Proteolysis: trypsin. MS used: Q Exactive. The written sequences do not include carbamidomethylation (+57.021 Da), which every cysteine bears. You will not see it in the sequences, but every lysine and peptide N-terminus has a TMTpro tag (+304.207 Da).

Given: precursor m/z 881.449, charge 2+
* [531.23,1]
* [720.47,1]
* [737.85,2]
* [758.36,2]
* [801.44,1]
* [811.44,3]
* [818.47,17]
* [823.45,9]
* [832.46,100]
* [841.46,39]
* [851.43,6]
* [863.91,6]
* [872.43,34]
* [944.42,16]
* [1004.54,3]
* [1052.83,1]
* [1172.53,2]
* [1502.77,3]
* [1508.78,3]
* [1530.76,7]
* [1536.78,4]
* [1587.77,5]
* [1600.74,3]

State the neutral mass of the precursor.
M = (m/z − 1.00728) × 2 = 1760.883 Da.

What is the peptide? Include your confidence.
1) ERLDGENIY(+79.97)IR (99%)

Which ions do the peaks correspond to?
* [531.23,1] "y3"
* [720.47,1] "none"
* [737.85,2] "b9++"
* [758.36,2] "y5"
* [801.44,1] "b4-NH3"
* [811.44,3] "none"
* [818.47,17] "b4"
* [823.45,9] "none"
* [832.46,100] "parent-H3PO4++"
* [841.46,39] "none"
* [851.43,6] "none"
* [863.91,6] "none"
* [872.43,34] "parent-H2O++"
* [944.42,16] "y7"
* [1004.54,3] "b6"
* [1052.83,1] "none"
* [1172.53,2] "y9"
* [1502.77,3] "none"
* [1508.78,3] "none"
* [1530.76,7] "none"
* [1536.78,4] "none"
* [1587.77,5] "b10"
* [1600.74,3] "none"

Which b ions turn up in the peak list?
b4, b6, b9 and b10.